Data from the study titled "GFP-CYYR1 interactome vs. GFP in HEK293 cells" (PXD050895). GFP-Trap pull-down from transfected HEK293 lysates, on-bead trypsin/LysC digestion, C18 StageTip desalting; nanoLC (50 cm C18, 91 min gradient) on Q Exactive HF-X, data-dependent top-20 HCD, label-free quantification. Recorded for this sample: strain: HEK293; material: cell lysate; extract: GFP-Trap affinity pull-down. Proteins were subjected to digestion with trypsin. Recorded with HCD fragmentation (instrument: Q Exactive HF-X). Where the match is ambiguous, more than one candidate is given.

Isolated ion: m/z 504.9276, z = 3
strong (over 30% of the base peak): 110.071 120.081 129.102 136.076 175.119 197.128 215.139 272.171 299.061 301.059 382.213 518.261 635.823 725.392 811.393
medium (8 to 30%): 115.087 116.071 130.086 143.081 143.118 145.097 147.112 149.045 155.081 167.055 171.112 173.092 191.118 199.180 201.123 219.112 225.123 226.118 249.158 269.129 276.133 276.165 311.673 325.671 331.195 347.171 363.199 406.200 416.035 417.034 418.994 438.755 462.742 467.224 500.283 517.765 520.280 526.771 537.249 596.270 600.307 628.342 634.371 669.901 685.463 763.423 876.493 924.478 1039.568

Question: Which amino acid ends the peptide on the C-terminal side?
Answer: Arginine, written R.

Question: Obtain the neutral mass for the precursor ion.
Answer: 1511.761 Da, from (m/z − 1.00728) × 3.

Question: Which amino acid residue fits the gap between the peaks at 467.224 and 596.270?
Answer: The two peaks differ by 129.046; this matches glutamate (E), residue mass 129.043.

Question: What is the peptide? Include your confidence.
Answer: ELAFQISKEYER [0.99]

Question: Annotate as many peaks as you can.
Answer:
120.08 → Imm-F
136.08 → Imm-Y
518.26 → y8-NH3 2+
215.14 → a2
811.39 → y6
175.12 → y1
635.82 → y10 2+
600.31 → y9 2+
517.77 → y8-H2O 2+
924.48 → y7
526.77 → y8 2+
596.27 → y4
462.74 → y7 2+
347.17 → internal AFQ
406.20 → y6 2+
225.12 → b2-H2O
467.22 → y3
Likely co-fragmented peptide: ARDHGLLIYHIPQVEPR, 4+, precursor 504.28. Ions: y2 272.17, y4 500.28, b5 537.25, y5 628.34, y6 725.39, b7 763.42, b9 1039.57